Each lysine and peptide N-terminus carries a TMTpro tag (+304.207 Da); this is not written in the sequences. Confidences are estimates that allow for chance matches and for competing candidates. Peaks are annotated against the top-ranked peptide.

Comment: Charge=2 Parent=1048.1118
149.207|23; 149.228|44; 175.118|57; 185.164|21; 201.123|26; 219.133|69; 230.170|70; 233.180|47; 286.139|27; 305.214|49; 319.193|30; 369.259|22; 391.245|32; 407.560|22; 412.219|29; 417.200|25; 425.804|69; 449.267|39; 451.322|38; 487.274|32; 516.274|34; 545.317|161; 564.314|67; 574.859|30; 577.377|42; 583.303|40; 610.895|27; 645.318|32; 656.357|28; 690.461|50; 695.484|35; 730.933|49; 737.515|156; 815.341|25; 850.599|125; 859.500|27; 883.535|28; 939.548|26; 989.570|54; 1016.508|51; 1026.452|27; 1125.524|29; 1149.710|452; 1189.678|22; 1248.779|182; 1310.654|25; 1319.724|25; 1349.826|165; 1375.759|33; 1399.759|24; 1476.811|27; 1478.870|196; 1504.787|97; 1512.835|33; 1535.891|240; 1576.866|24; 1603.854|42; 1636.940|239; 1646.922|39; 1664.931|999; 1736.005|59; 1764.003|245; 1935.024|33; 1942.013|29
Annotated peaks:
201.123 y2-H2O
219.133 y2
286.139 int(GEV)
305.214 intact tag
730.933 b8-H2O^2+
737.515 b1
850.599 b2
1149.710 b5
1248.779 b6
1349.826 b7
1478.870 b8
1535.891 b9
1636.940 a10
1646.922 b10-H2O
1664.931 b10
1736.005 a11
1764.003 b11
Sequence: KLPSDVTEGEVISL
Reliability: 0.99
Mods: only the fixed ones; Calculated mass: 2094.2069 Da; Explained intensity: 64%

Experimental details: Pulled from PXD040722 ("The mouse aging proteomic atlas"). The sample under study is from Mus musculus. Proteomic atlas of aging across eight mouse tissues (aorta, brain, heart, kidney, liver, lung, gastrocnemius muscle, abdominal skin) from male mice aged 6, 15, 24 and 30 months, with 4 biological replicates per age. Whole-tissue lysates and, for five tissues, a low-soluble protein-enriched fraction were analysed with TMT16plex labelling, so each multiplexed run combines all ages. Conditions of this sample: strain: C57BL/6J; genotype: wild type; mixed in run: ages 6, 15, 24 and 30 months. The proteins had been digested by trypsin. The experiment used Orbitrap Fusion Lumos as its mass spectrometer.